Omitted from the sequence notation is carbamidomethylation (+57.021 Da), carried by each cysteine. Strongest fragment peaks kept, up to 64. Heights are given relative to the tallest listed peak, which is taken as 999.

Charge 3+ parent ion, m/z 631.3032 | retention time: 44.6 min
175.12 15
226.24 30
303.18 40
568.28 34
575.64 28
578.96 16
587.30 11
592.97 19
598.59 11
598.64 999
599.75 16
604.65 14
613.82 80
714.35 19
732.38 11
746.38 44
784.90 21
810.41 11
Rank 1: S(ph)RGAVDAWVRPANEQR 0.90
Mods: phosphorylation on S1; Chemical formula: C76H123N28O27P; Monoisotopic mass: 1890.8850 Da; Error: +1.5 ppm; Explained intensity: 91%; Protein: Eukaryotic translation initiation factor 4B1 (EIF4B1, Q9LIN5); Location: 495-510; Organism: Arabidopsis thaliana; Measured neutral mass: 1890.888 Da
Peak identities: 175.12: y1, 303.18: y2, 714.35: y6, 613.82: y10^2, 784.90: y14^2, 575.64: y15^3, 568.28: b6-H3PO4, 746.38: b14-H3PO4^2, 810.41: b15-H3PO4^2, 598.64: precursor-H3PO4^3

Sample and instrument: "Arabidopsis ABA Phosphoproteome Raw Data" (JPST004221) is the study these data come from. The sample material stems from Arabidopsis thaliana. Sample details: strain: Col-0; genotype: wild type; material: shoot; treatment: abscisic acid (ABA); dose: 50 µM; time: 90 min; extract: phosphopeptide enrichment (HAMMOC). Enzymatic digestion was performed using trypsin. The mass spectrometer used was Q Exactive, with HCD as the fragmentation method.